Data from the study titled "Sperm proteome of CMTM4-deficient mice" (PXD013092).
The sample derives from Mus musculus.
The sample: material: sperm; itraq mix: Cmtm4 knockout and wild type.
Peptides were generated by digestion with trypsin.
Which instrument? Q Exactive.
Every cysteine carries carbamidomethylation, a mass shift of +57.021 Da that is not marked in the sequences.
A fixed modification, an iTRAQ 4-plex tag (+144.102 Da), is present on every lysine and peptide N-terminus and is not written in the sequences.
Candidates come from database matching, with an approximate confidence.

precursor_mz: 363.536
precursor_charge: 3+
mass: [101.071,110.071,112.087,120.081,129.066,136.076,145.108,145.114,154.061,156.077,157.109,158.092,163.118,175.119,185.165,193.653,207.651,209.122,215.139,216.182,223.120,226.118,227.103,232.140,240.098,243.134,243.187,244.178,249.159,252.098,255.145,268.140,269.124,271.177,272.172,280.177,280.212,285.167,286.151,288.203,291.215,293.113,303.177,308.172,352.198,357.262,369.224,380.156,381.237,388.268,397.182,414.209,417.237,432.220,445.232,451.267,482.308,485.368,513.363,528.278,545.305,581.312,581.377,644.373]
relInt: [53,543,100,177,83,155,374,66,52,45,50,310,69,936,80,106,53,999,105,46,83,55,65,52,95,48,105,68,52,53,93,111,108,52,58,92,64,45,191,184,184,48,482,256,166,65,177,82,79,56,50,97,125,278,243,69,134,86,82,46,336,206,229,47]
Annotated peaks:
- 175.119: y1 +R
- 303.177: y2 +Q
- 432.220: y3 +E
- 545.305: y4 +L
- 644.373: y5 +V
- 308.172: b1 +Y
- 445.232: b2 +H
- 223.120: b2++
- 157.109: y1-H2O
- 158.092: y1-NH3
- 285.167: y2-H2O
- 286.151: y2-NH3
- 414.209: y3-H2O
- 528.278: y4-NH3
- 280.177: a1
- 417.237: a2
- 215.139: int(LE-CO)
- 243.134: int(LE)
- 101.071: imm(Q)
- 110.071: imm(H)
- 112.087: imm(R-NH3)
- 136.076: imm(Y)
- 145.108: tag ion
Interpretation: YHVLEQR (prob. 0.99)
Formula: C46[13C]3H77N14[15N]O13; Bonds covered: 6 of 6; Measured neutral mass: 1087.586 Da; Order taken from the database: none